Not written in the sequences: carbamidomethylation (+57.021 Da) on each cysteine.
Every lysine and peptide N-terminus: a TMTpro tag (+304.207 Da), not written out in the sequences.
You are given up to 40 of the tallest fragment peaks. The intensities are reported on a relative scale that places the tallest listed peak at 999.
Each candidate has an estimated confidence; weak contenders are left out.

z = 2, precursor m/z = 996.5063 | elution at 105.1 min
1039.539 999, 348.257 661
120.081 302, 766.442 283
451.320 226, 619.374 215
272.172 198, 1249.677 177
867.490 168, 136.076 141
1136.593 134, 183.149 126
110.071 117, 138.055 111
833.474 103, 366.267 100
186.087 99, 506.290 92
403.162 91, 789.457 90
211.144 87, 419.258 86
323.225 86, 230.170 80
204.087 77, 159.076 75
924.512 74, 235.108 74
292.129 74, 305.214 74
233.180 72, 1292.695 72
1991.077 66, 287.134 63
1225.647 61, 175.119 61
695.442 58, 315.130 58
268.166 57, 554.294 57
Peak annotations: imm(F) (120.081), int(TG) (159.076), int(PL-CO) (183.149), int(GQ) (186.087), int(PL) (211.144), y2-H2O (235.108), int(PLG) (268.166), int(TGQ) (287.134), intact tag (305.214), b1 (419.258), b2 (506.290), int(PLGTGQ) (554.294), b3 (619.374), b4 (766.442), b5 (867.490), b6 (924.512), b7 (1039.539), b8 (1136.593), b9 (1249.677)
Assignment: NSLFTGDPLGTGQFSF (very strong, 99%)
Molecular formula: C85[13C]7H135N19[15N]2O28
Precursor mass error: +1.0 ppm
Matched intensity: 55%
Bonds covered: 9 of 15
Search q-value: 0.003
Protein match: Sec1 family domain-containing protein 1 (Scfd1, Q62991)
Position in protein: 233-248
Organism: Rattus norvegicus
Measured neutral mass: 1990.998 Da
Cleavage: one end was not made by the enzyme

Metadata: Organism: Rattus norvegicus. Young adult (8 weeks) and aged (70 weeks) rats received ethanol or water by gavage every other day ten times, then were tested for spatial memory and behavioral flexibility. Hippocampal proteomes and phosphoproteomes were compared between ethanol- and water-treated rats within each age group using TMTpro multiplexing, with one plex per age group fractionated into many runs. Conditions of this sample: material: hippocampus; time: aged (70 weeks old at start); tmt mix: ethanol gavage and water gavage rats; fraction: 9. Digestion was done with trypsin. MS instrument: Q Exactive HF.